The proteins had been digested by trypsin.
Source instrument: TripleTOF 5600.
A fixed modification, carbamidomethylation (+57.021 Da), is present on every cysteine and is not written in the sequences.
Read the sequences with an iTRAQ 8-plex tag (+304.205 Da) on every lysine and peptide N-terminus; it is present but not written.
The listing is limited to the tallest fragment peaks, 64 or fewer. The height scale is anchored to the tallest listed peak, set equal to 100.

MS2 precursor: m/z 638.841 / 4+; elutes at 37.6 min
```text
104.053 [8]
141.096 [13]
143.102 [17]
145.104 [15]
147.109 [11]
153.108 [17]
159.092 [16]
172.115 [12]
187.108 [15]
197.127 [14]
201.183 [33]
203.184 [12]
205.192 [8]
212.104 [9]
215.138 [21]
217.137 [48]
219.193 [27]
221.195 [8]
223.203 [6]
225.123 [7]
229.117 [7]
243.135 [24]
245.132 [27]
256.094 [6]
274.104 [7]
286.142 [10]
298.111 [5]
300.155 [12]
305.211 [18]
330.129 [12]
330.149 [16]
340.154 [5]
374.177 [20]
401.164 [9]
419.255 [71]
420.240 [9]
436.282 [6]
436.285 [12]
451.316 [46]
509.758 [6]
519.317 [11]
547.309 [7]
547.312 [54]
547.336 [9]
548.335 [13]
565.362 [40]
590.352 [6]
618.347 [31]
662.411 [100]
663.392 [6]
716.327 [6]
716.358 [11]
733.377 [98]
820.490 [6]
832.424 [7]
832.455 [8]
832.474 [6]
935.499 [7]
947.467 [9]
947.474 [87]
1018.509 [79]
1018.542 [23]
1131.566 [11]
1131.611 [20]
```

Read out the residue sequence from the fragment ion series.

Precursor (4+) at m/z 638.841: neutral mass 2551.335 Da.

y-ion ladder, read starting at the C-terminus, from H2O plus a proton (19.018):
y1 451.316: +432.298 = K(+304.21)
y2 565.362: +114.046 = N
y3 662.411: +97.049 = P
y5 820.490: +158.079 = a gap that could be A + S, or G + T
y6 935.499: +115.009 = D
Last y -> MH+ (whole peptide): 1616.84 = a gap, left open

Starting from a proton (1.007), the b series reads from the N-terminus:
b1 419.255: +418.248 = N with the terminal +304.21
b2 547.312: +128.057 = Q
b3 618.347: +71.035 = A
b4 733.377: +115.030 = D
b5 832.455: +99.078 = V
b6 947.474: +115.019 = D
b7 1018.509: +71.035 = A
b8 1131.611: +113.102 = L/I

Between the cleavages of b 1131.611 and y 935.499, by the precursor mass: 486.24 = a gap, left open

Combined: NQADVDAL{486.24}D{158.079}PNK. These steps give only the mass of each gap. L is written for L/I.

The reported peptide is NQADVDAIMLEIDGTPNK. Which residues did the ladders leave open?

Gap 486.24 -> MLEI (486.251)
Gap 158.079 -> GT (158.069)
Peptide mass: 2551.341 Da (calculated).

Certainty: 99%
Assignments: 104.053 (Imm-M); 212.104 (internal-PN); 215.138 (internal-LE-CO); 217.137 (internal-IM-CO); 225.123 (internal-LE-H2O); 229.117 (internal-ID); 243.135 (internal-LE); 245.132 (internal-IM); 256.094 (internal-DGT-H2O); 274.104 (internal-DGT); 286.142 (internal-ADV); 300.155 (internal-DAI); 305.211 (cleaved tag); 330.129 (internal-DVD); 374.177 (internal-MLE); 401.164 (internal-ADVD); 419.255 (b1+); 451.316 (y1+); 519.317 (a2+); 547.312 (b2+); 548.335 (y2-NH3+); 565.362 (y2+); 590.352 (a3+); 618.347 (b3+); 662.411 (y3+); 716.358 (b4-NH3+); 733.377 (b4+); 820.490 (y5+); 832.455 (b5+); 935.499 (y6+); 947.474 (b6+); 1018.509 (b7+); 1131.611 (b8+)